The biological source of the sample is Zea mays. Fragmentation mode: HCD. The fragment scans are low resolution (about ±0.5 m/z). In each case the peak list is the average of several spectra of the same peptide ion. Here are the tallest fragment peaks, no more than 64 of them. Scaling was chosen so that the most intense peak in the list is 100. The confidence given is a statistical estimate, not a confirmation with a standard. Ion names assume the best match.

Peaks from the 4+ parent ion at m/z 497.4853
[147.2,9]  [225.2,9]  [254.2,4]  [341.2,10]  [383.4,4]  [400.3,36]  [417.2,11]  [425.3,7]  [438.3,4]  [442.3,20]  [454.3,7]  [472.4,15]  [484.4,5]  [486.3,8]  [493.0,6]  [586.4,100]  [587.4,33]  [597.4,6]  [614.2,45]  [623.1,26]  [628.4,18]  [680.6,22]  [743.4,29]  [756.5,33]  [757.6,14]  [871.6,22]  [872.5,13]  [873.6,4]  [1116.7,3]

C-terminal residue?
It is arginine (R).

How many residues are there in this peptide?
The peptide is 16 residues long.

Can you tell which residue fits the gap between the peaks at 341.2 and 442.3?
The residue mass of threonine (T) is 101.0, which matches the gap of 101.1.

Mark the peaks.
m/z 400.3: y3 +KPR
m/z 586.4: y4 +W
m/z 756.5: y6 +GI
m/z 871.6: y7 +D
m/z 623.1: y10(2+) +EDE
m/z 680.6: y11(2+) +D
m/z 454.3: y11(3+)
m/z 341.2: b3 +KPD
m/z 442.3: b4 +T
m/z 628.4: b5 +W
m/z 743.4: b6 +D
m/z 1116.7: b9 +EDE
m/z 254.2: y2-H2O
m/z 383.4: y3-NH3
m/z 425.3: b4-NH3
m/z 493.0: parent-H2O(4+)
m/z 587.4: y4+i
m/z 757.6: y6+i

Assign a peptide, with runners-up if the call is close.
KPDTWDEDEDGIWKPR
Confidence: confident, 99%